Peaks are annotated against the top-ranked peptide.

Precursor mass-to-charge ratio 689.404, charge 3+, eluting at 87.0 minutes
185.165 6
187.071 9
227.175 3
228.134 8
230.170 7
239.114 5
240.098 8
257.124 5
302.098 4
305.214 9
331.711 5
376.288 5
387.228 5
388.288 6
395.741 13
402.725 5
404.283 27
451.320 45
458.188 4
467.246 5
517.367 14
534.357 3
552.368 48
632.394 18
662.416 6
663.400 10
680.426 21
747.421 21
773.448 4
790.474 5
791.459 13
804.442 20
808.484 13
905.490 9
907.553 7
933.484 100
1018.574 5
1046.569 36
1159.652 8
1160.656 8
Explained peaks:
y(1)	451.320
y(2)	552.368
y(3)	680.426
y(4)	808.484
y(5)	907.553
b(1)	404.283
b(2)	517.367
b(3)	632.394
b(4)	747.421
b(5)	804.442
b(6)	933.484
b(7)	1046.569
b(8)	1159.652
y(2)-H2O	534.357
y(3)-H2O	662.416
y(3)-NH3	663.400
y(3)-H2O++	331.711
y(4)-H2O	790.474
y(4)-NH3	791.459
y(4)-H2O++	395.741
a(1)	376.288
a(6)	905.490
a(7)	1018.574
internal GE	187.071
internal LL	227.175
internal VQ	228.134
internal QQ	257.124
internal DGE	302.098
intact tag	305.214
b(8) iso1	1160.656
Assignment: [+304.2071]-VLDDGELLVQQTK[+304.2071]
Confidence in the match: 99%
Chemical formula: C79[13C]14H158N18[15N]4O29
Bonds covered: 12 of 12
Protein: Vesicle-fusing ATPase (Nsf, Q9QUL6)
Location: 517-529
Order not fixed by the main ion series: none

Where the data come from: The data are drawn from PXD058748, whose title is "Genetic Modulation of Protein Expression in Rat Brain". The biological source of the sample is Rattus norvegicus. Experimental condition: material: whole brain. Proteolytic enzyme: trypsin. For these measurements the instrument was Orbitrap Fusion and fragmentation was done by HCD.